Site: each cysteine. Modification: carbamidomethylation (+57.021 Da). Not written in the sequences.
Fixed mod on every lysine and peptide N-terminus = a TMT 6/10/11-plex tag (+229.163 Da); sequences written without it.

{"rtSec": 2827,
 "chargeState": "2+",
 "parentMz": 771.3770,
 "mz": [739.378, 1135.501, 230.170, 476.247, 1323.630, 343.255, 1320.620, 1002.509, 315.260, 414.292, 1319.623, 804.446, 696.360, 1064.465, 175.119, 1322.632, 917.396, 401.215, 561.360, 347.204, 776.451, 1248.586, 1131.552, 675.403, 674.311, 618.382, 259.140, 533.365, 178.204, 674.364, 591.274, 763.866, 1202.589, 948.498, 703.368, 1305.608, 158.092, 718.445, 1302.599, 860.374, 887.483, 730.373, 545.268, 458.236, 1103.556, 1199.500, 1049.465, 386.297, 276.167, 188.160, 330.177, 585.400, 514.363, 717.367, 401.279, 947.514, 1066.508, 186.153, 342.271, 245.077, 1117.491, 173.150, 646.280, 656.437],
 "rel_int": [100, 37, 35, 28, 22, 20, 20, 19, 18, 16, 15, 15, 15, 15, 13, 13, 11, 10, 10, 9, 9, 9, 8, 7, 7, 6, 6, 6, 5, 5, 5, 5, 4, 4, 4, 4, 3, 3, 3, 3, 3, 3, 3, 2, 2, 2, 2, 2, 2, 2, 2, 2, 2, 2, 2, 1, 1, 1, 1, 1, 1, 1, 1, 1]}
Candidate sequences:
* IAFGGEM(ox)DEATR (firm, 99%)
PTMs: oxidation on M7; Elemental formula: C62[13C]4H105N16[15N]O23S; Monoisotopic mass: 1540.7394 Da; Mass error: -0.0 ppm; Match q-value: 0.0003; Precursor neutral mass: 1540.739 Da; Residues the ladder does not order: none
Annotated peaks: 158.092 (y1-NH3), 175.119 (y1), 230.170 (intact tag), 259.140 (y2-NH3), 276.167 (y2), 315.260 (a1), 330.177 (y3-NH3), 343.255 (b1), 347.204 (y3), 386.297 (a2), 414.292 (b2), 458.236 (y4-H2O), 476.247 (y4), 533.365 (a3), 561.360 (b3), 591.274 (y5), 618.382 (b4), 674.311 (y6-CH4SO), 675.403 (b5), 739.378 (prec-CH4SO²⁺), 776.451 (a6), 804.446 (b6), 860.374 (y8-CH4SO), 887.483 (b7-CH4SO), 917.396 (y9-CH4SO), 1002.509 (b8-CH4SO), 1064.465 (y10-CH4SO), 1066.508 (b8), 1131.552 (b9-CH4SO), 1135.501 (y11-CH4SO), 1199.500 (y11), 1202.589 (b10-CH4SO), 1248.586 (b10-H2O)

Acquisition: In terms of species, the sample is from Mus musculus. Sample conditions: run type: fraction series; material: liver; genotype: Hlcs floxed; time: 24 h fasted; tmt mix: eGFP-injected control and iCre-injected Hlcs liver knockout; fraction: 15. Enzyme used for proteolysis: trypsin. The measurements used Orbitrap Fusion Lumos as the mass spectrometer and HCD for fragmentation.